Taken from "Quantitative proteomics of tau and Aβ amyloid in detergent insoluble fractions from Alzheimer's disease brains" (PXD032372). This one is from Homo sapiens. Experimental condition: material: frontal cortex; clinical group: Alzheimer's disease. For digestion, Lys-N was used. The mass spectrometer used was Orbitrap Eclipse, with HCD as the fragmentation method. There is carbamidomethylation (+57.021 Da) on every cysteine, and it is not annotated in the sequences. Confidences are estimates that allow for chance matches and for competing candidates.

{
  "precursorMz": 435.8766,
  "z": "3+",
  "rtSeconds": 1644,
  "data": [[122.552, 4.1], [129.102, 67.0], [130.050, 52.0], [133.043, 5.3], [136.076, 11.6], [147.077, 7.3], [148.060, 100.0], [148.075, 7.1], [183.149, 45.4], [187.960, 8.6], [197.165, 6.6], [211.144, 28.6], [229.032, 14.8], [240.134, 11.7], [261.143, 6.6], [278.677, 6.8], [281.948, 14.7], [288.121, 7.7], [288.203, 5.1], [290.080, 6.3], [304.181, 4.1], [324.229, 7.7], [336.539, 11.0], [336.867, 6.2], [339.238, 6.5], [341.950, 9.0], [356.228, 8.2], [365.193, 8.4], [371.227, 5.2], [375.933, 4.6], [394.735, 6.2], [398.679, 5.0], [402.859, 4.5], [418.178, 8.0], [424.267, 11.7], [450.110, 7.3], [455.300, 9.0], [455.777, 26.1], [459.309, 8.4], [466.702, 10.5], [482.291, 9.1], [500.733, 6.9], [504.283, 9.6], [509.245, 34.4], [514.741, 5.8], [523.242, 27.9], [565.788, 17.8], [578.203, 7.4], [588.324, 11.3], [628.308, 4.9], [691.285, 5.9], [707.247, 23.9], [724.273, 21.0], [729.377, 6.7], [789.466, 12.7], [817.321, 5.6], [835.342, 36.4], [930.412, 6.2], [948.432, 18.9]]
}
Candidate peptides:
- KECCEKPLLE [0.99]
PTMs: only the fixed ones; Monoisotopic mass: 1304.6105 Da; Precursor mass error: -1.9 ppm; Share of listed intensity explained: 36%; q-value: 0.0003; Protein match: Albumin (ALB, P02768); Protein positions: 300-309; Species: Homo sapiens; Precursor neutral mass: 1304.608 Da
Peak assignments: 130.050 [y1-H2O]; 133.043 [imm. C(cam)]; 148.060 [y1]; 240.134 [b2-H2O]; 261.143 [y2]; 324.229 [PLL internal]; 339.238 [KPL internal]; 418.178 [b3]; 450.110 [ECC internal]; 466.702 [b7++]; 523.242 [b8++]; 578.203 [b4]; 707.247 [b5]; 835.342 [b6]